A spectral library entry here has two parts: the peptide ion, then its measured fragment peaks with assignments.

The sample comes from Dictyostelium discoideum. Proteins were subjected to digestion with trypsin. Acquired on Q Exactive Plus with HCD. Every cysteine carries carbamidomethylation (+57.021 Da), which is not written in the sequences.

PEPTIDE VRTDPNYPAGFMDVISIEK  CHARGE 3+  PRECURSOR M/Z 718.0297
Mz=129.102 I=78 ann=y1-H2O
Mz=130.086 I=133 ann=y1-NH3
Mz=136.076 I=999 ann=imm(Y)
Mz=141.102 I=206 ann=int. PA-CO
Mz=147.113 I=204 ann=y1
Mz=169.097 I=165 ann=int. PA
Mz=173.129 I=59 ann=int. IS-CO
Mz=175.119 I=45
Mz=178.054 I=272
Mz=184.072 I=49
Mz=185.165 I=175 ann=int. VI-CO
Mz=187.108 I=47
Mz=201.124 I=56 ann=int. IS
Mz=203.120 I=47
Mz=205.097 I=38 ann=int. GF
Mz=210.026 I=235
Mz=211.146 I=43
Mz=212.041 I=42
Mz=212.067 I=41
Mz=212.102 I=46 ann=int. PN
Mz=213.160 I=66 ann=int. VI
Mz=226.119 I=170 ann=int. PAG
Mz=229.093 I=227
Mz=242.147 I=39
Mz=247.076 I=56 ann=int. MD
Mz=258.146 I=70 ann=y2-H2O
Mz=276.155 I=77 ann=y2
Mz=291.167 I=69
Mz=311.136 I=51
Mz=328.188 I=46 ann=int. DVI
Mz=342.178 I=195 ann=b6++
Mz=345.193 I=56
Mz=400.261 I=44
Mz=401.201 I=53
Mz=423.707 I=396 ann=b7++
Mz=455.222 I=46 ann=b4-NH3
Mz=472.251 I=632 ann=b4
Mz=476.271 I=318 ann=y4
Mz=536.263 I=61 ann=b10++
Mz=579.212 I=56
Mz=589.353 I=139 ann=y5
Mz=609.798 I=61 ann=b11++
Mz=619.251 I=48 ann=int. PAGFMD
Mz=638.339 I=42
Mz=653.838 I=623 ann=y12++
Mz=675.319 I=65 ann=b12++
Mz=683.347 I=999 ann=b6
Mz=688.424 I=46 ann=y6
Mz=771.766 I=45
Mz=803.454 I=243 ann=y7
Mz=818.415 I=322 ann=a7
Mz=831.399 I=48
Mz=839.415 I=67
Mz=846.412 I=767 ann=b7
Mz=934.494 I=211 ann=y8
Mz=945.429 I=46
Mz=1014.508 I=52 ann=b9
Mz=1071.516 I=59 ann=b10
Mz=1081.557 I=64 ann=y9
Mz=1092.494 I=205
Mz=1138.582 I=274 ann=y10
Mz=1209.624 I=190 ann=y11
Mz=1306.680 I=318 ann=y12
Mz=1589.367 I=42
Match confidence: 99%

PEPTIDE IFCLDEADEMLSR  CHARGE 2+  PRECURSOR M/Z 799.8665
Mz=129.101 I=97
Mz=130.085 I=100
Mz=133.043 I=190 ann=imm(C(cam))
Mz=146.064 I=205
Mz=147.113 I=157
Mz=169.061 I=166
Mz=169.134 I=363
Mz=174.059 I=378
Mz=175.119 I=134 ann=y1
Mz=178.052 I=88
Mz=183.149 I=141
Mz=197.129 I=312
Mz=211.143 I=110
Mz=219.149 I=122
Mz=227.102 I=113
Mz=233.165 I=271 ann=a2
Mz=246.127 I=204
Mz=247.142 I=94
Mz=258.144 I=96
Mz=261.159 I=149 ann=b2
Mz=262.150 I=117 ann=y2
Mz=268.165 I=94
Mz=276.154 I=119
Mz=284.088 I=383
Mz=302.099 I=875
Mz=309.117 I=83
Mz=310.210 I=109
Mz=340.185 I=111
Mz=341.216 I=84
Mz=355.124 I=151
Mz=360.120 I=119
Mz=373.135 I=271
Mz=381.247 I=120
Mz=389.147 I=84
Mz=421.191 I=195 ann=b3
Mz=475.149 I=539
Mz=486.293 I=529
Mz=526.312 I=140
Mz=526.814 I=164
Mz=546.186 I=586
Mz=600.336 I=242
Mz=631.836 I=111
Mz=632.343 I=211
Mz=635.317 I=111 ann=y5
Mz=669.785 I=140 ann=y11++
Mz=671.374 I=327
Mz=675.864 I=130
Mz=712.372 I=95
Mz=712.878 I=154
Mz=742.300 I=101
Mz=742.406 I=453
Mz=743.421 I=243
Mz=750.340 I=119 ann=y6
Mz=789.906 I=106
Mz=821.383 I=150 ann=y7
Mz=855.508 I=358
Mz=950.426 I=160 ann=y8
Mz=1051.615 I=999
Mz=1065.450 I=337 ann=y9
Mz=1066.435 I=125
Mz=1122.646 I=82
Mz=1178.539 I=227 ann=y10
Mz=1179.526 I=86
Mz=1338.564 I=199 ann=y11
Match confidence: 99%